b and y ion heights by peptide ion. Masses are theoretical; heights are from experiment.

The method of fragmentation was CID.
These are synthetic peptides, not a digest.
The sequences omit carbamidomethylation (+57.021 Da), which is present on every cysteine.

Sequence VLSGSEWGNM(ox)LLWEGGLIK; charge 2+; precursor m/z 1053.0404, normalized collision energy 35
    802.446 [100] [y7+]
    1346.714 [96] [y12+]
    946.964 [84] [y17++]
    1532.793 [81] [y13+]
    1028.614 [76] [y9+]
    616.366 [64] [y6+]
    915.530 [52] [y8+]
    1489.714 [50] [b13+]
    930.432 [49] [b9+]
    487.324 [48] [y5+]
    1303.635 [47] [b12+]
    1289.692 [45] [y11+]
    831.421 [39] [y14++]
    903.448 [37] [y16++]
    1003.506 [34] [y18++]
    816.389 [33] [b8+]
    1190.551 [30] [b11+]
    1175.649 [29] [y10+]
    759.367 [23] [b7+]
    1618.757 [23] [b14+]
    573.288 [21] [b6+]
    588.328 [20] [y10++]
    1661.836 [20] [y14+]
    1958.968 [17] [b18+]
    673.860 [16] [y12++]
    444.245 [16] [b5+]
    1845.884 [15] [b17+]
    430.302 [13] [y4+]
    1077.467 [13] [b10+]
    373.281 [10] [y3+]
    357.213 [10] [b4+]
    645.350 [7] [y11++]
    1748.868 [6] [y15+]
    514.811 [6] [y9++]
    1675.778 [6] [b15+]
    1892.921 [5] [y17+]
    1805.889 [4] [y16+]
    1732.800 [3] [b16+]

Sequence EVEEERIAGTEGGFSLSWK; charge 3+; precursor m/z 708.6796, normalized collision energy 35
    881.452 [100] [y8+]
    948.460 [65] [y17++]
    620.304 [41] [y12++]
    620.340 [41] [y5+]
    622.294 [41] [b11++]
    824.430 [31] [y7+]
    420.224 [25] [y3+]
    883.939 [20] [y16++]
    1168.563 [20] [y11+]
    1010.494 [20] [y9+]
    676.846 [19] [y13++]
    584.785 [19] [y11++]
    956.468 [18] [b8+]
    767.409 [18] [y6+]
    754.896 [16] [y14++]
    533.308 [15] [y4+]
    896.423 [13] [b17++]
    679.315 [13] [b13++]
    650.804 [12] [b12++]
    478.738 [11] [b8++]
    556.275 [9] [y10++]
    885.431 [9] [b7+]
    333.192 [9] [y2+]
    1013.490 [8] [b9+]
    989.463 [8] [b18++]
    557.772 [8] [b10++]
    616.246 [7] [b5+]
    441.229 [7] [y8++]
    505.751 [6] [y9++]
    443.219 [5] [b7++]
    384.208 [5] [y6++]
    752.849 [5] [b14++]
    507.249 [4] [b9++]
    1114.537 [4] [b10+]
    772.347 [3] [b6+]
    412.719 [3] [y7++]
    487.203 [3] [b4+]
    1111.542 [3] [y10+]
    229.118 [3] [b2+]
    358.161 [2] [b3+]
    1239.600 [2] [y12+]
    997.995 [2] [y18++]
    267.158 [1] [y4++]
    1243.580 [1] [b11+]
    1300.602 [1] [b12+]
    1357.623 [1] [b13+]

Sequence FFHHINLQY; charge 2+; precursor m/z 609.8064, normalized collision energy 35
    519.269 [100] [b8++]
    909.473 [13] [b7+]
    455.240 [11] [b7++]
    796.389 [7] [b6+]
    682.346 [7] [b5+]
    310.140 [3] [y2+]
    924.469 [3] [y7+]
    1037.532 [3] [b8+]
    462.738 [3] [y7++]
    432.203 [2] [b3+]
    569.262 [2] [b4+]
    423.224 [2] [y3+]
    537.267 [2] [y4+]
    398.698 [2] [b6++]
    787.410 [2] [y6+]
    295.144 [1] [b2+]
    650.351 [1] [y5+]
    182.081 [1] [y1+]
    536.272 [1] [y8++]
    1071.537 [1] [y8+]
    285.135 [1] [b4++]
    394.208 [1] [y6++]

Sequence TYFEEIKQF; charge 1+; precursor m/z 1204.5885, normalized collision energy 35
    1039.510 [100] [b8+]
    783.356 [34] [b6+]
    670.272 [20] [b5+]
    422.240 [14] [y3+]
    911.451 [7] [b7+]
    940.477 [7] [y7+]
    535.324 [7] [y4+]
    541.229 [5] [b4+]
    664.366 [3] [y5+]
    793.409 [2] [y6+]
    412.187 [1] [b3+]
    1103.541 [1] [y8+]

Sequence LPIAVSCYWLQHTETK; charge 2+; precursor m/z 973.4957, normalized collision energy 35
    1452.658 [100] [y11+]
    615.310 [54] [y5+]
    856.452 [51] [y7+]
    811.885 [50] [y13++]
    1042.532 [47] [y8+]
    1205.595 [41] [y9+]
    743.368 [35] [y6+]
    1090.539 [29] [b9+]
    1365.626 [28] [y10+]
    1551.726 [28] [y12+]
    916.954 [25] [y15++]
    868.427 [24] [y14++]
    478.251 [23] [y4+]
    785.398 [23] [b13++]
    494.334 [23] [b5+]
    1468.741 [21] [b12+]
    904.460 [20] [b8+]
    900.443 [20] [b15++]
    741.396 [19] [b7+]
    1331.682 [19] [b11+]
    1203.623 [18] [b10+]
    395.265 [18] [b4+]
    581.366 [17] [b6+]
    849.919 [15] [b14++]
    1622.763 [11] [y13+]
    1698.831 [10] [b14+]
    776.367 [10] [y12++]
    1569.788 [10] [b13+]
    683.316 [7] [y10++]
    734.874 [6] [b12++]
    377.203 [6] [y3+]
    1735.847 [4] [y14+]
    1799.879 [3] [b15+]
    603.301 [2] [y9++]
    324.228 [1] [b3+]
    521.769 [1] [y8++]

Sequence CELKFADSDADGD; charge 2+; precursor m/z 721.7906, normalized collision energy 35
    626.761 [100] [b11++]
    1137.488 [35] [b10+]
    749.365 [31] [b6+]
    655.272 [30] [b12++]
    864.392 [27] [b7+]
    694.216 [26] [y7+]
    403.165 [21] [b3+]
    1066.451 [17] [b9+]
    912.322 [17] [y9+]
    579.189 [17] [y6+]
    1153.501 [16] [y11+]
    951.424 [13] [b8+]
    1040.417 [12] [y10+]
    290.081 [12] [b2+]
    678.328 [11] [b5+]
    306.093 [11] [y3+]
    569.248 [9] [b10++]
    531.260 [8] [b4+]
    765.253 [8] [y8+]
    533.729 [7] [b9++]
    492.157 [7] [y5+]
    377.130 [7] [y4+]
    1252.515 [5] [b11+]
    577.254 [2] [y11++]
    375.186 [1] [b6++]
    476.216 [1] [b8++]
    432.700 [1] [b7++]
    1309.536 [1] [b12+]
    1282.543 [1] [y12+]

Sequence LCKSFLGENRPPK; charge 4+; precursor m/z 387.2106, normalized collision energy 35
    399.217 [100] [y7++]
    455.759 [52] [y8++]
    306.185 [39] [y5++]
    424.907 [21] [y11+++]
    402.541 [14] [b10+++]
    375.204 [13] [b6++]
    572.809 [12] [y10++]
    434.892 [10] [b11+++]
    467.243 [10] [b12+++]
    468.236 [9] [b8++]
    636.317 [7] [b5+]
    341.218 [7] [y3+]
    274.122 [6] [b2+]
    529.293 [6] [y9++]
    318.662 [4] [b5++]
    611.362 [4] [y5+]
    370.706 [4] [y6++]
    603.308 [4] [b10++]
    489.249 [4] [b4+]
    353.198 [4] [y9+++]
    497.319 [3] [y4+]
    147.113 [3] [y1+]
    651.835 [2] [b11++]
    245.128 [1] [b4++]
    266.480 [1] [y7+++]
    244.166 [1] [y2+]
    797.426 [1] [y7+]
    201.612 [1] [b3++]
    171.113 [1] [y3++]
    740.405 [1] [y6+]
    749.401 [1] [b6+]
    525.258 [1] [b9++]
    204.459 [1] [y5+++]
    806.423 [1] [b7+]
    403.715 [1] [b7++]
    247.473 [1] [y6+++]
    910.510 [1] [y8+]
    935.466 [1] [b8+]
    700.361 [1] [b12++]

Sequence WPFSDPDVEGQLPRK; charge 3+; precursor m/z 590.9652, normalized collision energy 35
    792.904 [100] [y14++]
    670.844 [85] [y12++]
    744.378 [60] [y13++]
    569.814 [48] [y10++]
    463.775 [17] [y8++]
    414.240 [15] [y7++]
    627.328 [13] [y11++]
    349.719 [7] [y6++]
    633.267 [7] [b5+]
    400.267 [6] [y3+]
    845.346 [6] [b7+]
    698.431 [5] [y6+]
    284.139 [4] [b2+]
    812.891 [4] [b14++]
    513.351 [3] [y4+]
    1138.621 [3] [y10+]
    431.208 [2] [b3+]
    1073.457 [2] [b9+]
    827.473 [2] [y7+]
    944.415 [2] [b8+]
    521.288 [2] [y9++]
    641.409 [1] [y5+]
    926.542 [1] [y8+]
    257.179 [1] [y4++]
    518.240 [1] [b4+]
    1258.537 [1] [b11+]
    303.214 [1] [y2+]
    1130.479 [1] [b10+]
    1041.569 [1] [y9+]
    1253.648 [1] [y11+]
    1371.622 [1] [b12+]
    1340.680 [1] [y12+]
    730.320 [1] [b6+]

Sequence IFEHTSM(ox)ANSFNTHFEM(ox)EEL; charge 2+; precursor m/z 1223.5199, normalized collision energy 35
    1093.444 [100] [y18++]
    1093.451 [100] [b18++]
    1028.922 [44] [y17++]
    1028.930 [44] [b17++]
    1633.706 [44] [b14+]
    955.412 [42] [b16++]
    950.392 [39] [y7+]
    1047.456 [36] [b9+]
    1051.440 [31] [y8+]
    1399.583 [29] [y11+]
    1165.483 [28] [y9+]
    1818.731 [27] [y15+]
    1395.600 [25] [b12+]
    1312.551 [22] [y10+]
    1496.647 [21] [b13+]
    628.309 [21] [b5+]
    1584.663 [21] [y13+]
    1166.978 [21] [y19++]
    1281.557 [21] [b11+]
    1909.817 [21] [b16+]
    1134.488 [20] [b10+]
    813.333 [20] [y6+]
    1780.775 [20] [b15+]
    933.413 [18] [b8+]
    862.376 [17] [b7+]
    1513.626 [16] [y12+]
    1919.779 [15] [y16+]
    1731.699 [11] [y14+]
    715.341 [10] [b6+]
    537.222 [9] [y4+]
    527.261 [9] [b4+]
    890.891 [9] [b15++]
    666.265 [6] [y5+]
    817.357 [5] [b14++]
    698.304 [4] [b12++]
    866.353 [1] [y14++]
    700.295 [1] [y11++]
    909.869 [1] [y15++]
    567.748 [1] [b10++]

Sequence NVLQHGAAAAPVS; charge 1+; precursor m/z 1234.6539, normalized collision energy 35
    933.490 [100] [b10+]
    862.453 [38] [b9+]
    1129.611 [23] [b12+]
    791.416 [18] [b8+]
    720.379 [11] [b7+]
    780.400 [5] [y9+]
    649.342 [4] [b6+]
    592.320 [4] [b5+]
    1021.543 [3] [y11+]
    1030.543 [2] [b11+]
    1120.611 [1] [y12+]
    908.458 [1] [y10+]
    643.341 [1] [y8+]
    515.282 [1] [y6+]
    373.208 [1] [y4+]
    455.261 [1] [b4+]
    586.320 [1] [y7+]
    444.245 [1] [y5+]

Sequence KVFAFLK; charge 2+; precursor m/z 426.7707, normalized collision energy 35
    724.439 [100] [y6+]
    625.371 [91] [y5+]
    706.429 [21] [b6+]
    147.113 [8] [y1+]
    478.302 [7] [y4+]
    228.171 [5] [b2+]
    593.345 [5] [b5+]
    260.197 [4] [y2+]
    407.265 [3] [y3+]
    375.239 [1] [b3+]
    446.276 [1] [b4+]
    362.723 [1] [y6++]
    313.189 [1] [y5++]